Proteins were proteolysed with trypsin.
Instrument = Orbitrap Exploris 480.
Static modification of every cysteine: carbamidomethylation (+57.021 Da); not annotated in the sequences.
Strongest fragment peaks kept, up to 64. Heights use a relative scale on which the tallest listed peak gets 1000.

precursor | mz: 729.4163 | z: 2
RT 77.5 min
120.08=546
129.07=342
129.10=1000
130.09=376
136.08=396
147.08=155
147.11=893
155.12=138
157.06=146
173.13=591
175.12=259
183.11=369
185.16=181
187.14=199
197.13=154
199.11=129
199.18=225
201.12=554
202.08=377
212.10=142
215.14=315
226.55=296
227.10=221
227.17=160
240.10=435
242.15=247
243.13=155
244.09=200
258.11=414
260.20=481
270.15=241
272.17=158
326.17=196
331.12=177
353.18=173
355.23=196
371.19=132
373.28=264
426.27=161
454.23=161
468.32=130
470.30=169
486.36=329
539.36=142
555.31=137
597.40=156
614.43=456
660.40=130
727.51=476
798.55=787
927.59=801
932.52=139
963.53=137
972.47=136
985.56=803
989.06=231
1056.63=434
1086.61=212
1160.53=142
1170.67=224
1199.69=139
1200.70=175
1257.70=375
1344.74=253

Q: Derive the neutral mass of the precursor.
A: With 1.00728 as the proton mass, (m/z − 1.00728) × 2 = 1456.818 Da.

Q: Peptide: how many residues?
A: Residues: 13.

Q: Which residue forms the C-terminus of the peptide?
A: Lysine, i.e. K.

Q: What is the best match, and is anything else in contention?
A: LSSNEEAIQLLIK 99%

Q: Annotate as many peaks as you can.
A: 147.11 -> y1, 260.20 -> y2, 373.28 -> y3, 486.36 -> y4, 614.43 -> y5, 727.51 -> y6, 798.55 -> y7, 927.59 -> y8, 1056.63 -> y9, 1170.67 -> y10, 1257.70 -> y11, 1344.74 -> y12, 201.12 -> b2, 972.47 -> b9, 129.10 -> y1-H2O, 130.09 -> y1-NH3, 597.40 -> y5-NH3, 183.11 -> b2-H2O, 270.15 -> b3-H2O, 173.13 -> a2, 199.18 -> internal-LL-CO, 202.08 -> internal-SN, 227.17 -> internal-LL, 242.15 -> internal-IQ, 244.09 -> internal-NE, 331.12 -> internal-SNE, 355.23 -> internal-IQL, 426.27 -> internal-AIQL, 468.32 -> internal-IQLL